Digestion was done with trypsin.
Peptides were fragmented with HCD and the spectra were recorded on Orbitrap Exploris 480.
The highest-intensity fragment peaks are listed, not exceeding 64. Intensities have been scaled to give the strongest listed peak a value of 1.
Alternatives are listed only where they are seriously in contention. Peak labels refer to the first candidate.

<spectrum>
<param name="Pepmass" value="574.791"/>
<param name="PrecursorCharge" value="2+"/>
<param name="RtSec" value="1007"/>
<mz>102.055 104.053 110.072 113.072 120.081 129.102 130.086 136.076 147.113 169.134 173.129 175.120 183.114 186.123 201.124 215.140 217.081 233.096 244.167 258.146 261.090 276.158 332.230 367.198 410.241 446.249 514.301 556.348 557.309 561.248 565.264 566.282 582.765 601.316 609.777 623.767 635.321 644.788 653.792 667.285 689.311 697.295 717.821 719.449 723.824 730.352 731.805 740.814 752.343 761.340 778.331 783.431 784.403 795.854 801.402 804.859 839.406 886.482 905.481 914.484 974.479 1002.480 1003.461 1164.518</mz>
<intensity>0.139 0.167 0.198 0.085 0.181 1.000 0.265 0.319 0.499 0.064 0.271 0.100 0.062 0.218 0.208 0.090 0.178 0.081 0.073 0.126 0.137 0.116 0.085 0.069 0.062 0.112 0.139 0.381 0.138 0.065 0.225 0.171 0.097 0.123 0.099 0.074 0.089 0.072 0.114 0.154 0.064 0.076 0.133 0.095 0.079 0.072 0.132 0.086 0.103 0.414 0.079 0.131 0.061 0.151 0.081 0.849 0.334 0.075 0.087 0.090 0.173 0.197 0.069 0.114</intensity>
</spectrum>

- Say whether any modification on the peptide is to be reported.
  None.

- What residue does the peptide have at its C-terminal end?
  It is lysine (K).

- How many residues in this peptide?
  Residue count: 9.

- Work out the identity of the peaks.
    147.113 y1
  367.198 y3
  730.352 y6
  635.321 b5
  839.406 b7
  1002.480 b8
  129.102 y1-H2O
  130.086 y1-NH3
  974.479 y8-H2O
  566.282 precursor-NH3++
  102.055 immonium E
  120.081 immonium F
  136.076 immonium Y

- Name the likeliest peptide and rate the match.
  RYVESFGYK - 98%

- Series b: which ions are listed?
  b5, b7 and b8.

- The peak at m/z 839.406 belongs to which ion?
  The signal at m/z 839.406 is annotated b7: the first 7 residues (RYVESFG), charge 1+.